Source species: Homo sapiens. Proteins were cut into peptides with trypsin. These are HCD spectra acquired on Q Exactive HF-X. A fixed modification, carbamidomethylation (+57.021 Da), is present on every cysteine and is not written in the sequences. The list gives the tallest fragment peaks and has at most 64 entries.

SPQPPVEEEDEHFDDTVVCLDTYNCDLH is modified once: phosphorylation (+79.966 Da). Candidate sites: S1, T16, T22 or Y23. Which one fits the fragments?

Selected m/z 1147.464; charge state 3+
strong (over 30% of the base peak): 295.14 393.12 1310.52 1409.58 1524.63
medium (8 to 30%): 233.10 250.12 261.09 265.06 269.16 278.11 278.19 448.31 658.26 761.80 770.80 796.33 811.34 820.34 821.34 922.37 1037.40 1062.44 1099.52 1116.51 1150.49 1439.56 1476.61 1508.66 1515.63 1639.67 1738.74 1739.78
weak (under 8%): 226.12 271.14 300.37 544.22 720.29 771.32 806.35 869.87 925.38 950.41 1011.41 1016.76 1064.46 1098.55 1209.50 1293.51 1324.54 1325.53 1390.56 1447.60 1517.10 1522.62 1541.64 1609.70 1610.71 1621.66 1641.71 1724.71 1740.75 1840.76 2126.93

The ions b3 at 393.12, y17^2 at 1062.44 and y25^2 at 1524.63 fit S1 and not T16. b3 at 393.12, y11 at 1409.58 and y25^2 at 1524.63 can be explained by S1 but not by T22. Compatible with b3 at 393.12, y10 at 1310.52 and y25^2 at 1524.63: S1. Not compatible: Y23. The site is S1: S[Phospho]PQPPVEEEDEHFDDTVVCLDTYNCDLH.

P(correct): 0.99
Peaks accounted for: {"internal PQ": 226.12, "internal YN-28": 250.12, "b2": 265.06, "y2": 269.16, "internal YN": 278.11, "b3-98": 295.14, "b3": 393.12, "y4": 544.22, "y5": 658.26, "y13-18^2": 796.33, "y6": 821.34, "y7": 922.37, "y25^3": 1016.76, "y8": 1037.40, "y17^2": 1062.44, "y9": 1150.49, "y10-17": 1293.51, "y10": 1310.52, "y11": 1409.58, "y12": 1508.66, "y25-18^2": 1515.63, "y25^2": 1524.63, "y13": 1609.70, "y13 13C": 1610.71, "y14": 1724.71}